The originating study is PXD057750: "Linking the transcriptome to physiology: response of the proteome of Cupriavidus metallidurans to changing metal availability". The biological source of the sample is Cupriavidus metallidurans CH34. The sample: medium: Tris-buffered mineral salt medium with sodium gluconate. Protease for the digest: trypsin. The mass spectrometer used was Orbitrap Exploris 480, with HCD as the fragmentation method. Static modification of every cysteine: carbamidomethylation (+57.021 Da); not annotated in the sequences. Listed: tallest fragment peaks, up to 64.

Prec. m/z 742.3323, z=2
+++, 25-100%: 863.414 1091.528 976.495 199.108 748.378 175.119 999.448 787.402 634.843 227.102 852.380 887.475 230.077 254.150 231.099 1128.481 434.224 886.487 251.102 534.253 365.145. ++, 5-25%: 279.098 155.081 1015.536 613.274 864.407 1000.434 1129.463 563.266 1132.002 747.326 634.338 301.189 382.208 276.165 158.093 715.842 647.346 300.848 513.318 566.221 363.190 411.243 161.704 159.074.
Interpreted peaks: 175.119 [y1], 276.165 [y2], 534.253 [y4], 647.346 [y5], 748.378 [y6], 863.414 [y7], 976.495 [y8], 1091.528 [y9], 230.077 [b3], 158.093 [y1-NH3]
Peptide call: GGDYDIDTLEETR
Confidence in the match: 99%
Precursor mass error: +1.8 ppm; Matched intensity: 33%; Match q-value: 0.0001; Source protein: D-glycero-beta-D-manno-heptose 1-phosphate adenylyltransferase (hldC, Q1LSB4); Position in protein: 121-133; Measured neutral mass: 1482.650 Da